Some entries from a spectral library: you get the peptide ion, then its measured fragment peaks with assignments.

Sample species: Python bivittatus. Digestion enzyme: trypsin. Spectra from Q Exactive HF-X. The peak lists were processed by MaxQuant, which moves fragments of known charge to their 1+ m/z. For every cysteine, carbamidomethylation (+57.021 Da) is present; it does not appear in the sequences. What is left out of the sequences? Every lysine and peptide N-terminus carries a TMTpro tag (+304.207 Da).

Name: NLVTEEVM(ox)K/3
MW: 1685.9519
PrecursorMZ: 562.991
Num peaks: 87
140.0705 13
155.1178 12
166.0532 19
166.0862 78
168.0655 16
170.0448 16
175.1188 11
179.1696 11
183.1128 85 int VT-H2O
185.0920 26
187.0711 11
194.6475 14
201.1234 65 int VT
203.1026 109 int TE-CO
211.1078 15
213.0870 70 int TE-H2O
230.1702 50
230.6636 43
231.0975 228 int TE
232.1769 23
233.1802 53
241.0818 65 int EE-H2O
244.6610 10
247.1109 17 int VM(ox)
259.0925 98 int EE
266.6742 15
294.1448 21
305.2143 128 cleaved tag
312.1552 24
340.1499 14
342.1295 38 int TEE-H2O
358.1433 28
360.1400 113 int TEE
376.2879 10
388.2883 104
391.2621 26 a1
392.2466 11
418.2541 12
419.2574 492 b1
450.3170 14
451.3201 559 y1
461.3047 28
462.2308 17
463.3441 15
504.3472 156 a2
505.3295 12
506.3257 46
507.3343 59
515.3163 12 b2-NH3
531.3365 20
532.3418 999 b2
534.3572 794 y2-CH4SO
575.3152 21
576.3679 41
580.3453 22 y2-H2O
581.3284 19 y2-NH3
586.3878 15
598.3556 519 y2
603.4153 109 a3
614.3826 13 b3-NH3
630.4062 12
631.4121 898 b3
633.4249 73 y3-CH4SO
688.3974 12
688.4317 27
688.4703 11
697.4233 175 y3
704.4644 13 a4
714.4471 420 b4-H2O
732.4577 369 b4
744.4578 86
762.4686 52 y4-CH4SO
788.4468 13
808.4563 20 y4-H2O
815.4944 39
826.4673 29 y4
833.5059 38 a5
843.4892 119 b5-H2O
855.4904 29
861.5009 231 b5
873.5020 13
891.5117 21 y5-CH4SO
962.5483 37 a6
972.5316 34 b6-H2O
984.5142 13
990.5441 278 b6
1089.6141 10 b7
Match confidence: secure, 99%

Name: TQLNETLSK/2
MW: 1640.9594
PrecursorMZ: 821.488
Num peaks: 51
110.0716 12
179.1694 11
230.1701 85
232.1769 17
233.1802 46
305.2142 71 cleaved tag
362.2357 13
378.2661 11 a1
388.2874 20
406.2619 96 b1
451.3198 99 y1
506.3257 12 a2
516.3098 12 b2-H2O
534.3209 90 b2
538.3518 129 y2
619.4093 22 a3
647.4045 74 b3
651.4357 69 y3
752.4835 82 y4
757.4182 17
761.4476 52 b4
812.4816 36 prec-H2O^2
862.4967 15 a5
863.5138 17 y5-H2O
881.5264 45 y5
890.4899 98 b5
894.5213 10
947.5114 12
963.5457 11 a6
973.5243 22 b6-H2O
991.5373 82 b6
995.5687 79 y6
1086.6088 32 b7-H2O
1104.6215 76 b7
1108.6534 48 y7
1173.6390 16 b8-H2O
1191.6530 50 b8
1209.6676 18
1219.6897 11 y8-NH3
1236.7104 34 y8
1337.7589 36
1409.7937 26
1412.8030 37
1463.8105 74
1468.8271 91
1480.8274 355
1485.8445 577
1509.8252 16
1597.9424 17
1624.9427 96
1641.9651 999 prec
Match confidence: secure, 99%

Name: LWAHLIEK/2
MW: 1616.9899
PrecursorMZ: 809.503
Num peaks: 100
110.0716 112 imm(H)
120.0810 32
136.0756 42
146.0923 13
173.1495 21
175.1188 24
179.1696 17
183.1130 13
200.1392 20
209.1033 19 int AH
209.3985 23
213.0869 18
223.1554 15 int HL-CO
228.1342 51
229.1180 25
230.1702 179
232.1768 37
233.1801 74
239.1138 20
240.0978 71
248.1934 15
251.1502 29 int HL
257.1243 34
258.1084 29
305.2143 209 cleaved tag
322.1875 30 int AHL
323.2249 71
338.1819 16
339.1662 35
356.1923 34
357.1771 20
388.2879 61
390.3035 141 a1
395.1828 37 int WAH
418.2986 486 b1
451.3200 400 y1
480.2709 16
493.2763 20 int HLIE
508.2668 44 int WAHL
546.3566 14
550.3881 39
560.3885 17
562.3522 56 y2-H2O
576.3834 58 a2
580.3629 246 y2
604.3782 250 b2
607.4098 121
621.3510 29
647.4208 41 a3
649.3831 21
675.4152 353 b3
693.4470 303 y3
722.4370 162
736.4240 14
750.3896 15
760.4153 35
765.4208 19
770.4424 29
778.4267 193
784.4795 139 a4
786.4648 18
788.4749 33
803.4973 20
806.5312 222 y4
812.4742 420 b4
821.5054 140
849.5029 14
877.4958 232
883.5238 29
897.5634 50 a5
920.5735 25
925.5583 306 b5
943.5897 277 y5
1006.5386 196
1010.6460 18 a6
1011.5608 27
1014.6277 125 y6
1023.5629 15
1038.6421 165 b6
1040.5665 20
1044.5831 33
1134.5959 122
1158.6687 17
1167.6848 107 b7
1185.6973 30
1200.7065 152 y7
1233.6621 88
1307.7560 22
1313.7903 38
1361.7208 15
1385.8252 29
1388.8333 44
1438.8477 19
1444.8571 80
1457.8615 327
1461.8752 674
1488.8708 16
1489.7843 23
1599.9854 24
1617.9987 999 prec
Match confidence: secure, 99%

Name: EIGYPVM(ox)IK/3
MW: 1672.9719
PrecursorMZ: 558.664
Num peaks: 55
110.0716 39
116.0708 21
119.0493 20
120.0810 28
136.0757 474 imm(Y)
141.1020 15
166.0862 27
169.1335 312 int PV-CO
175.1189 14
193.0971 12
197.1285 162 int PV
209.4823 13
230.1702 48
232.1769 20
233.1318 102 int M(ox)I-CO
233.1801 30
247.1111 20 int VM(ox)
261.1264 16 int M(ox)I
280.1655 17
302.6847 12
305.2143 71 cleaved tag
344.1638 183 int PVM(ox)
347.2366 11
388.2879 33
406.2618 43 a1
432.7423 16
434.2570 200 b1
450.3173 14
451.3199 606 y1
461.3044 12
519.3461 29 a2
547.3412 127 b2
564.4041 367 y2
574.3894 57
586.3525 17 b3-H2O
603.3558 15
604.3626 815 b3
620.4178 33
645.4415 19
647.4410 387 y3-CH4SO
696.4059 10
711.4393 262 y3
739.4312 383 a4
746.5098 83 y4-CH4SO
749.4158 26 b4-H2O
756.4935 10
766.4225 24
767.4260 999 b4
810.5086 41 y4
843.5616 79 y5-CH4SO
864.4789 19 b5
907.5599 76 y5
935.5529 24 a6
963.5471 63 b6
1609.9822 23
Match confidence: secure, 99%